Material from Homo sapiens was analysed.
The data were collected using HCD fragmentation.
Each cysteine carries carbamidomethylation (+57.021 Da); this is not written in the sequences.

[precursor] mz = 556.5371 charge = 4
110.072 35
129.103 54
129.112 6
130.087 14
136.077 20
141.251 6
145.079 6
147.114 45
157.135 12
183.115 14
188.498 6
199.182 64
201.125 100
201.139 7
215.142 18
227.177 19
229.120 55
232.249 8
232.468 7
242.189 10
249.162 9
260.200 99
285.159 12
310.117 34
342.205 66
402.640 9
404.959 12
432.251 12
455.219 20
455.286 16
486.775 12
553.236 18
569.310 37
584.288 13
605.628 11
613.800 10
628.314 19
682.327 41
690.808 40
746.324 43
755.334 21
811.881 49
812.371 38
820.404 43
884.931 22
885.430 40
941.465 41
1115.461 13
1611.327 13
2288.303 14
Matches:
1. LDILEYIHEHEYVHGDIK 99%
Modified residues: none | Molecular formula: C102H151N25O31 | Mass error: +8.3 ppm | Bonds covered: 10 of 17
Identified fragments: 110.072 -> immonium H, 129.103 -> y1-H2O, 130.087 -> y1-NH3, 136.077 -> immonium Y, 147.114 -> y1, 199.182 -> internal IL-CO, 201.125 -> a2, 227.177 -> internal IL, 229.120 -> b2, 242.189 -> y2-H2O, 260.200 -> y2, 285.159 -> y5²⁺, 310.117 -> internal HGD, 342.205 -> b3, 432.251 -> y4, 455.219 -> y11³⁺, 455.286 -> b4, 569.310 -> y5, 613.800 -> y10²⁺, 682.327 -> y11²⁺, 811.881 -> y13-NH3²⁺, 820.404 -> y13²⁺, 884.931 -> y14²⁺, 885.430 -> y14²⁺+i, 941.465 -> y15²⁺